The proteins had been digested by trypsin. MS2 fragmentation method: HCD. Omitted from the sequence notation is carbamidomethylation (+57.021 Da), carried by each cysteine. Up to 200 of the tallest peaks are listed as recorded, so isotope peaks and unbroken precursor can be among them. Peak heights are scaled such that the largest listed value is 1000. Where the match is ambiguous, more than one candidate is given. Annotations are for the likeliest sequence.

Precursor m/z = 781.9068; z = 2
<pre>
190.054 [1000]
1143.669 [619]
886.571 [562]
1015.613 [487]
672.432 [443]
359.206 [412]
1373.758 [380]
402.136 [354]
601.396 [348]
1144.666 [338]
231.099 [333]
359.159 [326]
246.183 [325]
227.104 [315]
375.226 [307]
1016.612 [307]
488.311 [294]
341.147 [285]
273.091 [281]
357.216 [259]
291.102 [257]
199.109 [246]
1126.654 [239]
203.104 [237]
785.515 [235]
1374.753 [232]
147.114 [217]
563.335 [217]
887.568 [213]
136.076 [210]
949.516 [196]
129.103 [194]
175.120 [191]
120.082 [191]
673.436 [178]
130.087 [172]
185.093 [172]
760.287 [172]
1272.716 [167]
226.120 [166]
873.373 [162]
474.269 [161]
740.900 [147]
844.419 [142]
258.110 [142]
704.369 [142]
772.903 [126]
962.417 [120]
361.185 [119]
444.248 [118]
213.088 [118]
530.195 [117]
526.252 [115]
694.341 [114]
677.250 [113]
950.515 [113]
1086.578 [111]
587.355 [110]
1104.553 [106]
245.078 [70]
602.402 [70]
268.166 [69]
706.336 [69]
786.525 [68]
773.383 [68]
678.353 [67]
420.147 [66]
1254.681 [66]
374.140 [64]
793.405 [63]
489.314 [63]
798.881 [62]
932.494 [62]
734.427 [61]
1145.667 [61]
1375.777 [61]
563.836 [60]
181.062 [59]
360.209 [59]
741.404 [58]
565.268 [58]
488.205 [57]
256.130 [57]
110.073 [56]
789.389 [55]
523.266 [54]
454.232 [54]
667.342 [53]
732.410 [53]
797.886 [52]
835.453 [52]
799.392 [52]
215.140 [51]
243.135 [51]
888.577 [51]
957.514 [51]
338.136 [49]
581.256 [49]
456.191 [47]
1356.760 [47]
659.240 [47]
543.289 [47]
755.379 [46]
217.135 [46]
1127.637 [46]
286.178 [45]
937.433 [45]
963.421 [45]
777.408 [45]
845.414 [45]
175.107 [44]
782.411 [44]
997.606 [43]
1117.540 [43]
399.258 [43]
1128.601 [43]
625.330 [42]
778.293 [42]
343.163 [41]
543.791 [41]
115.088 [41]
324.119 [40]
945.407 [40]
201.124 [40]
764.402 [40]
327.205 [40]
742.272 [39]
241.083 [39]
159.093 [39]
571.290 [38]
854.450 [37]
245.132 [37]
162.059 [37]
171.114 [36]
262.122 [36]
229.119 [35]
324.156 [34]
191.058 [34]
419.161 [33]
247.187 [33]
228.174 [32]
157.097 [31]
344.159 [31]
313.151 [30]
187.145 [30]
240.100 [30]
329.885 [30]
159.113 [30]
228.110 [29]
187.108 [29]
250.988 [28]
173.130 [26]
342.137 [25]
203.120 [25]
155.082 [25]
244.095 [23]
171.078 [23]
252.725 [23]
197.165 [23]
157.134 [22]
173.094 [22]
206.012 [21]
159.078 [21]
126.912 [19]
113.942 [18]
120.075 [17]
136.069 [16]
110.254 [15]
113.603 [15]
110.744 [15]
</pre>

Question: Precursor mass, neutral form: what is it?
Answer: Neutral mass = 2 × (m/z − 1.00728) = 1561.799 Da.

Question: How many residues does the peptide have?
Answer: Residue count: 13.

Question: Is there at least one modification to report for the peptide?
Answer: Yes, acetylation on the N-terminus and oxidation on M1.

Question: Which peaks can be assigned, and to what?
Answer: 147.114 y1 +K | 246.183 y2 +V | 375.226 y3 +E | 488.311 y4 +L | 601.396 y5 +L | 672.432 y6 +A | 785.515 y7 +L | 886.571 y8 +T | 1015.613 y9 +E | 1143.669 y10 +Q | 1272.716 y11 +E | 1373.758 y12 +T | 190.054 b1 +(ac)-M(ox) | 291.102 b2 +T | 420.147 b3 +E | 677.250 b5 +QE | 778.293 b6 +T | 962.417 b8 +LA | 129.103 y1-H2O | 130.087 y1-NH3 | 228.174 y2-H2O | 357.216 y3-H2O | 997.606 y9-H2O | 1126.654 y10-NH3 | 563.335 y10-H2O^2 | 227.104 b2-CH4SO | 273.091 b2-H2O | 402.136 b3-H2O | 530.195 b4-H2O | 659.240 b5-H2O | 760.287 b6-H2O | 873.373 b7-H2O | 162.059 a1 | 772.903 parent-H2O^2 | 187.145 int TL-CO | 201.124 int EV-CO | 203.104 int TE-CO | 213.088 int TE-H2O | 215.140 int TL | 229.119 int EV | 231.099 int TE | 240.100 int EQ-H2O | 243.135 int LE | 258.110 int EQ | 268.166 int TLA-H2O | 286.178 int TLA | 341.147 int TEQ-H2O | 359.159 int TEQ | 488.205 int TEQE | 191.058 b1 M+1 | 228.110 b2-CH4SO M+1 | 247.187 y2 M+1 | 489.314 y4 M+1 | 563.836 y10-H2O^2 M+1 | 602.402 y5 M+1 | 673.436 y6 M+1 | 887.568 y8 M+1 | 888.577 y8 M+2 | 963.421 b8 M+1 | 1016.612 y9 M+1 | 1144.666 y10 M+1 | 1145.667 y10 M+2 | 1374.753 y12 M+1

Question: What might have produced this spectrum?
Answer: (ac)-M(ox)TEQETLALLEVK (0.99)

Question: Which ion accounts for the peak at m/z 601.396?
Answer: At m/z 601.396 the ion is y5, which denotes the last 5 residues (LLEVK), charge 1+.

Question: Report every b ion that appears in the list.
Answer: b1, b2, b3, b5, b6 and b8.

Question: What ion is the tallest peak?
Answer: The peak at m/z 190.054 is assigned to b1, which represents the first residue (M), charge 1+.

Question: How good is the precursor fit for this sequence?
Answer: With a calculated m/z of 781.9027, the error comes to +5.2 ppm.